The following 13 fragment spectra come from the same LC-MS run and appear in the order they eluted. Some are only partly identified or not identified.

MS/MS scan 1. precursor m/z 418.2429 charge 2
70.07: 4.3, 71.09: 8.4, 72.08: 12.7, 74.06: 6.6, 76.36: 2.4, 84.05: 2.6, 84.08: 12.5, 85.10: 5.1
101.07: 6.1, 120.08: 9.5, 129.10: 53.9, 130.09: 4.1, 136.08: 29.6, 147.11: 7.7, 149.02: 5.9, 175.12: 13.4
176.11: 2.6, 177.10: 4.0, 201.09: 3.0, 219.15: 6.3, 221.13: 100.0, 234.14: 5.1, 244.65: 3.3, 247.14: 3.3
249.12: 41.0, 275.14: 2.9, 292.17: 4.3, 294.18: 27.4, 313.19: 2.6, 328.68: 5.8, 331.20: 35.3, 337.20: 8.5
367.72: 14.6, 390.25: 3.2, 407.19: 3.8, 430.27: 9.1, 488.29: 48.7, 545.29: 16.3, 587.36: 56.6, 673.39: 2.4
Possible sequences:
- TFVGQKR (90%)
Elemental formula: C37H62N12O10
Error: +0.1 ppm
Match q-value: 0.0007
Species: Bacillus atrophaeus
Peaks accounted for: 72.08 is imm. V, 74.06 is a1, 84.05 is imm. Q-NH3, 84.08 is imm. K-NH3, 101.07 is imm. Q, 120.08 is imm. F, 175.12 is y1, 219.15 is internal FV-CO, 221.13 is a2, 244.65 is y4²⁺, 247.14 is internal FV, 249.12 is b2, 294.18 is y5²⁺, 367.72 is y6²⁺, 488.29 is y4, 587.36 is y5
Likely co-fragmented peptide: YKDVPSK [z=2] - 147.11 is y1, 234.14 is y2, 292.17 is b2, 331.20 is y3, 407.19 is b3, 430.27 is y4, 545.29 is y5, 673.39 is y6

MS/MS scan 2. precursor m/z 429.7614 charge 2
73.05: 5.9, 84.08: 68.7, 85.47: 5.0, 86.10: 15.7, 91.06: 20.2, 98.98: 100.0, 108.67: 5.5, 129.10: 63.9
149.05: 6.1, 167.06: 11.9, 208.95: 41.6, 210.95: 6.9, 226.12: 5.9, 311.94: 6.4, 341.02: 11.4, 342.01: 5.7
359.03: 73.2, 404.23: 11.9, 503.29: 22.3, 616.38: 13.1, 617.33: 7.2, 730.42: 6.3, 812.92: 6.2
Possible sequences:
- KNIVASAR (90%)
Elemental formula: C36H67N13O11
Error: -0.1 ppm
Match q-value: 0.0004
Species: Bacillus atrophaeus
Peaks accounted for: 84.08 is imm. K-NH3, 86.10 is imm. L/I, 226.12 is b2-NH3, 404.23 is y4, 503.29 is y5, 616.38 is y6, 730.42 is y7

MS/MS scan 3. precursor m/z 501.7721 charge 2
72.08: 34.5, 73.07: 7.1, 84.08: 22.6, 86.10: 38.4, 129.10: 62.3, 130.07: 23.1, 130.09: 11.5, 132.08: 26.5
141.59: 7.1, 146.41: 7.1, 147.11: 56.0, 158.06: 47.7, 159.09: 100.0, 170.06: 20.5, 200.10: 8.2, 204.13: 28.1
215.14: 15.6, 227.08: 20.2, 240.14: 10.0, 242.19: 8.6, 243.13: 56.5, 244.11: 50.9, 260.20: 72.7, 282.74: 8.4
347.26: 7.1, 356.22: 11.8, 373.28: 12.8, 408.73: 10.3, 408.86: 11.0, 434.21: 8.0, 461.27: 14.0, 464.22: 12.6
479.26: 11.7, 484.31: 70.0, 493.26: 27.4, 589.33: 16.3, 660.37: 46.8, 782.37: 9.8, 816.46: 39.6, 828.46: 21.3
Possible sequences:
- WGVAQKEGK (99%)
Elemental formula: C45H71N13O13
Error: +0.2 ppm
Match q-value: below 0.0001
Species: Bacillus atrophaeus
Peaks accounted for: 72.08 is imm. V, 84.08 is imm. K-NH3, 129.10 is y1-H2O, 130.09 is y1-NH3, 147.11 is y1, 159.09 is imm. W, 200.10 is internal AQ, 204.13 is y2, 244.11 is b2, 408.73 is y8²⁺, 461.27 is y4, 493.26 is precursor-NH3²⁺, 589.33 is y5, 660.37 is y6, 782.37 is b7-NH3, 816.46 is y8

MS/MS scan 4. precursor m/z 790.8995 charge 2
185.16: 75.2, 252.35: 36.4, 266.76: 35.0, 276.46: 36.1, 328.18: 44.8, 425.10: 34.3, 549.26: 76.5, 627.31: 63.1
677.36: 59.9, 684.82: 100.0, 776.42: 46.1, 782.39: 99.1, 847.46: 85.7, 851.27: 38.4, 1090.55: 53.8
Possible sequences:
- VIDYNEAVKGESTR (99%)
Elemental formula: C67H109N19O25
Error: +0.2 ppm
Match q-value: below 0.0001
Species: Bacillus atrophaeus
Peaks accounted for: 185.16 is a2, 328.18 is b3, 549.26 is y5, 627.31 is y11²⁺, 677.36 is y6, 684.82 is y12²⁺, 776.42 is y7, 782.39 is precursor-NH3²⁺, 847.46 is y8, 1090.55 is y10

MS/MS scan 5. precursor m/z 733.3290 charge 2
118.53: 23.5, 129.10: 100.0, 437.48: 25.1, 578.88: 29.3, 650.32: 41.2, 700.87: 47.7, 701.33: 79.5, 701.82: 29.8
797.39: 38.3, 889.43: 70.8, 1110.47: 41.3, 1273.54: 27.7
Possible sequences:
- KYM(ox)DDFYTPNR (60%)
Peaks accounted for: 650.32 is y5, 701.33 is precursor-CH4SO²⁺, 797.39 is y6, 1273.54 is b10-H2O

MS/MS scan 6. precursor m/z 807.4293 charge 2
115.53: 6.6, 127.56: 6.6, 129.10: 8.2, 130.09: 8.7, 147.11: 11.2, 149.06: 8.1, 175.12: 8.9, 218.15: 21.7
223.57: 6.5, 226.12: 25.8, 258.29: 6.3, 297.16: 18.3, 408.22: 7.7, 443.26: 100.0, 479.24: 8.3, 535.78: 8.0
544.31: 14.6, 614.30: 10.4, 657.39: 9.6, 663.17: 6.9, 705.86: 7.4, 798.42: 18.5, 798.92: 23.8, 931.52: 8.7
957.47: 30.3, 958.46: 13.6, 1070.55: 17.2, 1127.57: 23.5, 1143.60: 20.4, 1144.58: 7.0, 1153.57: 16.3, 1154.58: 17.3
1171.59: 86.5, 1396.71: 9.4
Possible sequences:
- RQEAETLELTPQAK (90%)
Elemental formula: C68H116N20O25
Error: +1.2 ppm
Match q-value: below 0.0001
Species: Bacillus atrophaeus
Peaks accounted for: 129.10 is y1-H2O, 130.09 is y1-NH3, 147.11 is y1, 218.15 is y2, 226.12 is internal PQ, 297.16 is internal PQA, 443.26 is y4, 479.24 is b8²⁺, 535.78 is b9²⁺, 544.31 is y5, 614.30 is b5, 657.39 is y6, 798.42 is precursor-H2O²⁺, 798.92 is precursor-NH3²⁺, 957.47 is b8, 1070.55 is b9, 1143.60 is a10, 1153.57 is b10-H2O, 1154.58 is b10-NH3, 1171.59 is b10, 1396.71 is b12

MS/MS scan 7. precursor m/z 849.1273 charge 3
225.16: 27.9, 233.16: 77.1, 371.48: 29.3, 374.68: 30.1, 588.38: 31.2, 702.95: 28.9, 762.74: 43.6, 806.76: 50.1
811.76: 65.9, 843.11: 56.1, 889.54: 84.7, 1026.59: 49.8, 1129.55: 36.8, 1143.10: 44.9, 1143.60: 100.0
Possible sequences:
- IFSGDKDLTQLATEHTTVAITRK (60%)
Peaks accounted for: 233.16 is a2, 588.38 is y5, 843.11 is precursor-H2O³⁺, 889.54 is y8, 1026.59 is y9, 1143.10 is y21²⁺, 1143.60 is y21²⁺ iso1

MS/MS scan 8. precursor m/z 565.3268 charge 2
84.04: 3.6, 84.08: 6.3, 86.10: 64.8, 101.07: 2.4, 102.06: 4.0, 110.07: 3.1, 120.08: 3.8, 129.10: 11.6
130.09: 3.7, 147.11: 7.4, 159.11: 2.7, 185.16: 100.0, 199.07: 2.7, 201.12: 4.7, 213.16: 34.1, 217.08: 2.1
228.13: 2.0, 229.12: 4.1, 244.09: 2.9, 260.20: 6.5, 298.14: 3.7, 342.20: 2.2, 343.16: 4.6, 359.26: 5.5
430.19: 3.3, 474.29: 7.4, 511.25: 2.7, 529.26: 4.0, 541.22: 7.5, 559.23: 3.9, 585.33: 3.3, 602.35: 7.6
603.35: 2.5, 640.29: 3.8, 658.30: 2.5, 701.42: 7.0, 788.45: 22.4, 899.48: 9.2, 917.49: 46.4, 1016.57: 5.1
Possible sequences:
- LVESVQDVLK (99%)
Elemental formula: C50H88N12O17
Error: +0.0 ppm
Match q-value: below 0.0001
Species: Bacillus atrophaeus
Peaks accounted for: 84.04 is imm. E-H2O, 84.08 is imm. K-NH3, 86.10 is imm. L/I, 101.07 is imm. Q, 102.06 is imm. E, 129.10 is y1-H2O, 130.09 is y1-NH3, 147.11 is y1, 185.16 is a2, 199.07 is internal ES-H2O, 201.12 is internal VE-CO, 213.16 is b2, 217.08 is internal ES, 228.13 is internal VQ, 229.12 is internal VE, 244.09 is internal QD, 260.20 is y2, 342.20 is b3, 343.16 is internal VQD, 359.26 is y3, 430.19 is internal SVQD, 474.29 is y4, 585.33 is y5-NH3, 602.35 is y5, 701.42 is y6, 788.45 is y7, 899.48 is y8-H2O, 917.49 is y8, 1016.57 is y9

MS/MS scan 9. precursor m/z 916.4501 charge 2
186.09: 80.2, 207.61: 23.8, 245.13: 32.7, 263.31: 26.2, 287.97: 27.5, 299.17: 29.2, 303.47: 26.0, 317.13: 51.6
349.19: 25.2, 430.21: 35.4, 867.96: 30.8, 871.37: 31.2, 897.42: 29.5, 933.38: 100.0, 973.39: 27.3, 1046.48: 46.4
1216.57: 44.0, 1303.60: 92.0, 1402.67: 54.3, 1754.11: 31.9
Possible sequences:
- GQMLVSGLIGNEDNEQK (90%)
Elemental formula: C75H126N22O29S
Error: +4.1 ppm
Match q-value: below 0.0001
Species: Bacillus atrophaeus
Peaks accounted for: 186.09 is b2, 245.13 is internal ML, 317.13 is b3, 430.21 is b4, 933.38 is y8, 1046.48 is y9, 1216.57 is y11, 1303.60 is y12, 1402.67 is y13

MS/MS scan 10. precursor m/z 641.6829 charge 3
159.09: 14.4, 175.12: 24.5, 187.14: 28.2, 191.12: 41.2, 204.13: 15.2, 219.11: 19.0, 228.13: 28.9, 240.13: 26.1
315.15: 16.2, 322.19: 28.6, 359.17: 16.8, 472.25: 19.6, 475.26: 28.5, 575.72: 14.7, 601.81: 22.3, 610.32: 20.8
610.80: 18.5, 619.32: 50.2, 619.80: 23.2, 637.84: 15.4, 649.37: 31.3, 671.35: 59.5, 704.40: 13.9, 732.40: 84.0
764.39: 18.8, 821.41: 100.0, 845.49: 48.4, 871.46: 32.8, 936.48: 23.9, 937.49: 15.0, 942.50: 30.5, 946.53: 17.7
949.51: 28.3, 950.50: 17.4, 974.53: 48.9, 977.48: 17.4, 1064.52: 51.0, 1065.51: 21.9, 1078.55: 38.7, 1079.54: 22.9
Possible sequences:
- RSDIFLIEKGDVVEFR (99%)
Elemental formula: C87H139N23O26
Error: +0.4 ppm
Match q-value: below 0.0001
Species: Bacillus atrophaeus
Peaks accounted for: 175.12 is y1, 322.19 is y2, 359.17 is b3, 472.25 is b4, 475.26 is y8²⁺, 619.32 is b5, 637.84 is b11²⁺, 649.37 is y5, 704.40 is a6, 732.40 is b6, 764.39 is y6, 821.41 is y7, 845.49 is b7, 949.51 is y8, 974.53 is b8, 1078.55 is y9

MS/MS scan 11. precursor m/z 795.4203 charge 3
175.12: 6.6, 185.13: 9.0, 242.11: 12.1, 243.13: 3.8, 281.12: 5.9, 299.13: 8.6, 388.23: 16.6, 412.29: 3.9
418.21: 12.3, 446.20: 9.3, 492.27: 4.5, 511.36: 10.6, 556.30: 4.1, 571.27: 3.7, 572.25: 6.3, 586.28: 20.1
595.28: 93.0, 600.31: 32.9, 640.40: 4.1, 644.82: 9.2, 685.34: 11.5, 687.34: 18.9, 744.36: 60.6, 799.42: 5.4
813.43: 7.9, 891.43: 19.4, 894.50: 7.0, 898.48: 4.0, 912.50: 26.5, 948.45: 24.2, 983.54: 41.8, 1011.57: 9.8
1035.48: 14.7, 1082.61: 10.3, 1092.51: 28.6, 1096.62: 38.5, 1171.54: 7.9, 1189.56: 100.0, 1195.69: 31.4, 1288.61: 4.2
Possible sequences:
- ALLEEEKVAIVPGSGFGSPDNVR (99%)
Elemental formula: C105H170N28O35
Error: +0.3 ppm
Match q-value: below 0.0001
Species: Bacillus atrophaeus
Peaks accounted for: 175.12 is y1, 185.13 is b2, 242.11 is internal PGS, 243.13 is internal LE, 299.13 is internal PGSG, 388.23 is y3, 412.29 is internal KVAI, 446.20 is internal PGSGF, 492.27 is b9²⁺, 556.30 is b5, 586.28 is y12-H2O²⁺, 595.28 is y12²⁺, 600.31 is y5, 644.82 is y13²⁺, 685.34 is b6, 687.34 is y6, 744.36 is y7, 813.43 is b7, 891.43 is y8, 912.50 is b8, 948.45 is y9, 983.54 is b9, 1035.48 is y10, 1092.51 is y11, 1096.62 is b10, 1171.54 is y12-H2O, 1189.56 is y12, 1195.69 is b11

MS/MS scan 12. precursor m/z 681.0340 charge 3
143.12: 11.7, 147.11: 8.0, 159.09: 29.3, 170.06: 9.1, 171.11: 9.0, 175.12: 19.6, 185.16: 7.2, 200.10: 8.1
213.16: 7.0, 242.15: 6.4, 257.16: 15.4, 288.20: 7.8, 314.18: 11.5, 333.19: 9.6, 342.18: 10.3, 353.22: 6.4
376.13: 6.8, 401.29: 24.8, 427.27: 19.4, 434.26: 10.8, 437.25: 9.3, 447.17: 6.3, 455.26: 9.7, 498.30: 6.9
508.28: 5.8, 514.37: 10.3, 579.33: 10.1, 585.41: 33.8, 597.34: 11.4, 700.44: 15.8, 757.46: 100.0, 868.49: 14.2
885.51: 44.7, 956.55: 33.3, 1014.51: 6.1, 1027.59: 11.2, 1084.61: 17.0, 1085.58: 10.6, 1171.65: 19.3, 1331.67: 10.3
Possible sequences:
- GGGLGIAAIC(cam)SGAAQGDAILIR (99%)
Elemental formula: C86H149N27O28S
Error: +0.8 ppm
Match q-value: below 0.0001
Species: Bacillus atrophaeus
Peaks accounted for: 143.12 is internal GL-CO, 171.11 is internal GL, 175.12 is y1, 200.10 is internal AQ, 242.15 is internal GIA, 288.20 is y2, 314.18 is a5, 342.18 is b5, 376.13 is internal C(cam)SGA, 401.29 is y3, 427.27 is a6, 434.26 is y8-H2O²⁺, 437.25 is b6-H2O, 455.26 is b6, 508.28 is b7-H2O, 514.37 is y4, 579.33 is b8-H2O, 585.41 is y5, 597.34 is b8, 700.44 is y6, 757.46 is y7, 868.49 is y8-NH3, 885.51 is y8, 956.55 is y9, 1014.51 is b12, 1027.59 is y10, 1084.61 is y11, 1171.65 is y12, 1331.67 is y13

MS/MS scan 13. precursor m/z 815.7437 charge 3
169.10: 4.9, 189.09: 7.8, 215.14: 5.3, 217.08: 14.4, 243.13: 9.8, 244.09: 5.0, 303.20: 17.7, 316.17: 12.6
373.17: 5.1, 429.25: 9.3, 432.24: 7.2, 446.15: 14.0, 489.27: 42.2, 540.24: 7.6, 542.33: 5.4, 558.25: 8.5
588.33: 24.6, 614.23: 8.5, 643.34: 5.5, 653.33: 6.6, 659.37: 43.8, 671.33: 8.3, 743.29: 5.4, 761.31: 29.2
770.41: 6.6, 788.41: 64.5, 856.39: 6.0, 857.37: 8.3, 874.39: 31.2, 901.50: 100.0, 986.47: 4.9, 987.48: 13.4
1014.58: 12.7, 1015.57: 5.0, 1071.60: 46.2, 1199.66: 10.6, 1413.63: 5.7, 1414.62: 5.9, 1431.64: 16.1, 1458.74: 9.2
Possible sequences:
- SENDPAFILGSDGAGIIEAVGEGVK (99%)
Elemental formula: C106H169N27O39
Error: +0.9 ppm
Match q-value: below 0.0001
Species: Bacillus atrophaeus
Peaks accounted for: 169.10 is internal PA, 189.09 is a2, 215.14 is internal IE-CO, 217.08 is b2, 243.13 is internal IE, 244.09 is internal EN, 303.20 is y3, 316.17 is internal PAF, 373.17 is internal LGSD, 429.25 is internal PAFI, 432.24 is y4, 446.15 is b4, 489.27 is y5, 542.33 is internal PAFIL, 588.33 is y6, 659.37 is y7, 743.29 is b7-H2O, 761.31 is b7, 770.41 is y8-H2O, 788.41 is y8, 856.39 is b8-H2O, 857.37 is b8-NH3, 874.39 is b8, 901.50 is y9, 987.48 is b9, 1014.58 is y10, 1071.60 is y11, 1199.66 is y13, 1413.63 is b15-H2O, 1414.62 is b15-NH3, 1431.64 is b15, 1458.74 is y16

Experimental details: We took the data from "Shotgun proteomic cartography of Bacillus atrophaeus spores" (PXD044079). Species of origin: Bacillus atrophaeus ATCC 9372. Recorded for this sample: strain: ATCC 9372; material: spores; extract: SDS-PAGE single band, trypsin digest. Digestion of the proteins employed trypsin. The mass spectrometer used for acquisition was Q Exactive HF.